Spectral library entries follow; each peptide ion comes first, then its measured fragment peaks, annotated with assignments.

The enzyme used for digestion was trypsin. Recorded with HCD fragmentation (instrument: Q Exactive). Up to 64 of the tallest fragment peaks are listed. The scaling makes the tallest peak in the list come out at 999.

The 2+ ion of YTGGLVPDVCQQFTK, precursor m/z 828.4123
120.08 276 imm. F
129.10 220 y1-H2O
130.09 70 y1-NH3
136.08 556 imm. Y
147.11 171 y1
159.08 76 int. TG
159.09 82
171.11 69 int. GL
175.12 163
178.05 161
183.15 67
185.09 63 int. PD-CO
185.17 153 int. LV-CO
187.07 59
192.10 216
201.12 78
210.03 216
213.09 170 int. PD
213.16 90 int. LV
215.14 64
216.10 245 int. TGG
228.13 249 int. GGL
237.12 208 a2
248.16 61 y2
251.07 119
265.12 109 b2
284.16 63
301.19 245
311.17 100
312.16 163 int. VPD
329.18 224 int. TGGL
334.14 109
360.13 67 int. CQQ
379.16 133 b4
395.23 89 y3
410.24 63
415.17 83 int. PDVC
428.25 120
433.21 139
447.22 136
464.25 241 a5
471.22 96
474.24 132 b5-H2O
492.25 161 b5
506.26 89 y4-NH3
523.29 117 y4
533.26 68 y9++
543.22 176 int. PDVCQ
546.29 75
549.32 65
560.25 137
563.32 71
573.31 92 b6-H2O
599.26 160
654.26 63
671.28 182 int. PDVCQQ
754.36 136 y6
810.26 213
818.35 77
853.42 190 y7
968.45 110 y8
1048.48 82 y9-NH3
1065.51 999 y9
1164.57 122 y10
ID confidence: 0.99

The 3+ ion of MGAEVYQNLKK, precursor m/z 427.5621
97.49 56
101.07 255 imm. Q
102.06 191 imm. E
104.05 497 imm. M
110.07 43
119.05 28
120.08 999
129.07 256
129.10 447 y1-H2O
130.09 89 y1-NH3
136.08 905 imm. Y
147.11 175 y1
157.13 28
158.09 51
159.09 32
161.07 33 a2
169.13 57
173.09 51
175.12 141
181.10 34
183.11 95
189.07 104 b2
191.12 355
197.13 101
200.14 27
201.09 75
201.12 104
207.11 30
219.11 217
228.13 27
229.12 36
231.17 31
235.11 28
242.19 35
243.11 52
244.17 81
257.20 31 y2-H2O
258.11 195 int. GAE
260.11 39 b3
275.21 83 y2
278.11 58
288.20 33
292.13 97
341.15 38
346.18 41
388.29 35 y3
389.15 57 b4
393.19 64
406.17 91 int. YQN
417.22 174
440.21 33
488.26 235
502.33 57 y4
506.28 143
519.26 31 int. YQNL
536.27 31
577.31 192
613.37 68 y5-NH3
630.39 52 y5
635.33 312
706.36 100
742.46 40
793.46 206 y6
892.53 75 y7
ID confidence: 0.99

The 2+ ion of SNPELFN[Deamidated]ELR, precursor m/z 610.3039
85.01 101
86.10 999 imm. L/I
87.06 63 imm. N
101.07 71
102.06 121 imm. E
104.07 118
110.07 204
115.05 185
120.08 559 imm. F
129.10 367
130.05 63
130.09 74
136.08 197
143.12 57
147.08 54
147.11 154
157.06 273
157.13 57
158.09 109 y1-NH3
159.09 95
167.05 114
169.09 65
173.13 98
174.09 91 a2
175.09 133
175.12 371 y1
178.05 188
183.11 100
183.15 54
185.06 203 b2-NH3
197.13 97
199.11 647 int. PE-CO
199.18 89
200.14 80
201.12 120
202.08 346 b2
210.03 122
211.11 68
213.10 97
215.14 83 int. EL-CO
227.10 910 int. PE
228.13 156
243.13 100 int. EL
245.08 59 int. N[Deamidated]E
249.12 57
251.07 76
271.18 70 y2-NH3
277.12 54
282.11 101 b3-NH3
288.20 429 y2
306.16 64
340.19 230 int. PEL
364.64 59
411.15 98 b4-NH3
417.25 357 y3
500.76 62 y8-H2O++
509.76 162 y8++
532.27 242 y4
574.23 110
679.34 647 y5
792.43 964 y6
903.46 166 y7-H2O
921.47 531 y7
1018.52 591 y8
ID confidence: 0.99